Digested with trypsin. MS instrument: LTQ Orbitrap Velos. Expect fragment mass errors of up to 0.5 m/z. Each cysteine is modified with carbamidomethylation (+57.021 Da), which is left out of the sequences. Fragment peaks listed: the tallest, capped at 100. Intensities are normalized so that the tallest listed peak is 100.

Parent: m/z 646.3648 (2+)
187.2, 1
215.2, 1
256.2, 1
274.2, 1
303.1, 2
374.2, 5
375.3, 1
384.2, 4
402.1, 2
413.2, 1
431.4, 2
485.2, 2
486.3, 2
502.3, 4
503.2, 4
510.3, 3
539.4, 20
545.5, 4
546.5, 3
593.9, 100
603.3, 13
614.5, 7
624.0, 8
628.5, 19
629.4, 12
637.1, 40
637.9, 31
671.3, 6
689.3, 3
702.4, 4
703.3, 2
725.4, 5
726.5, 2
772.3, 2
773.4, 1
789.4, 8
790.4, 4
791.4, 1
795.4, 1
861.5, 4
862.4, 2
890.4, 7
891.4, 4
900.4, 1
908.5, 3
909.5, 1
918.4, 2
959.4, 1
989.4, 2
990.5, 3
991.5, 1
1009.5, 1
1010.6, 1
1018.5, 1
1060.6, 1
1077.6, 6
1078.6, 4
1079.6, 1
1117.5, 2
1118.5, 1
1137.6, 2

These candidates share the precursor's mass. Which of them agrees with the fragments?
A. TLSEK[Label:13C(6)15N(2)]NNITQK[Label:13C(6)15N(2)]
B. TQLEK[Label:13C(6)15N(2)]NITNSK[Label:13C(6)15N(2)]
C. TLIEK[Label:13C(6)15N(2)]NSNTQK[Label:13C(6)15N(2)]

TLSEK[Label:13C(6)15N(2)]NNITQK[Label:13C(6)15N(2)], candidate A. b and y ions matched: 12 for A, 1 for B and 7 for C.

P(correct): 99%
Interpreted peaks:
* 637.1 = precursor-H2O^2
* 539.4 = y(9)^2 or a(5)
* 890.4 = b(8)-H2O
* 1077.6 = y(9)
* 725.4 = y(6)
* 384.2 = y(3)
* 861.5 = y(7)
* 1078.6 = y(9)+i
* 908.5 = b(8)
* 990.5 = y(8)
* 862.4 = y(7)+i
* 726.5 = y(6)+i
* 909.5 = b(8)+i